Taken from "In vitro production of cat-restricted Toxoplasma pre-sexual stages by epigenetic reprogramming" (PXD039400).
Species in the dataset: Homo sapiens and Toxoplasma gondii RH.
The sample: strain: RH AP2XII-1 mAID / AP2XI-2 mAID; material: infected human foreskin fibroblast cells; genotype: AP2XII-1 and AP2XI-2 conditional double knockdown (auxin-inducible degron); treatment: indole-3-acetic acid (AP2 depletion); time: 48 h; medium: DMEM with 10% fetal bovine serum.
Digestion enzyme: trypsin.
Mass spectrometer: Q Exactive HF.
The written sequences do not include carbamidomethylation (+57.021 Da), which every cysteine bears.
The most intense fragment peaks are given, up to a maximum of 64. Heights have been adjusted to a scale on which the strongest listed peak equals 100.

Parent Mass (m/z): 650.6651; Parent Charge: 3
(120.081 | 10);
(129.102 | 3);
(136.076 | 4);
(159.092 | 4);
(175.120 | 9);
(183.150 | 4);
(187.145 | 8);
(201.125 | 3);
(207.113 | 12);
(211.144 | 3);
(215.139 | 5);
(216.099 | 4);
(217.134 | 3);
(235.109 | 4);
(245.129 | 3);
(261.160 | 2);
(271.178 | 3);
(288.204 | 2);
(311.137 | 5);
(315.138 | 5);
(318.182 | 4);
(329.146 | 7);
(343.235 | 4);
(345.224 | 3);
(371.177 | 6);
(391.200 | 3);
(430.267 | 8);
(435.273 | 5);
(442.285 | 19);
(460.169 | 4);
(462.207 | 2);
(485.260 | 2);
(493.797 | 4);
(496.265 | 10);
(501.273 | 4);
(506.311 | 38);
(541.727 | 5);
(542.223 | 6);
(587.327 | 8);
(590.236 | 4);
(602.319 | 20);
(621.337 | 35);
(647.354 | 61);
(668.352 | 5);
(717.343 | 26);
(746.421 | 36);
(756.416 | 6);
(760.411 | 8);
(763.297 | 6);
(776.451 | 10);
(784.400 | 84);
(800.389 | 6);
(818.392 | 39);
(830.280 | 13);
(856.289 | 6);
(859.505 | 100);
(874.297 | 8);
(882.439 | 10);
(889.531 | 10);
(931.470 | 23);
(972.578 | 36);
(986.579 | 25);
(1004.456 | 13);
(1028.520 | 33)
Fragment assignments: 818.392 y8, 717.343 y7, 602.319 y6, 120.081 Imm-F, 430.267 y4, 187.145 a2, 215.139 b2, 343.235 y3, 159.092 Imm-W, 129.102 y1-H2O
Match: TLFPICLTWTDGDSPVK
Match confidence: strong, 90%
Competing matches: none
PTMs: only the fixed ones; Theoretical neutral mass: 1948.9605 Da; Error: +6.7 ppm; Bonds covered: 6 of 16; Protein: DnaK family protein (BN1205_070540, B9QLT2); Protein's organism: Toxoplasma gondii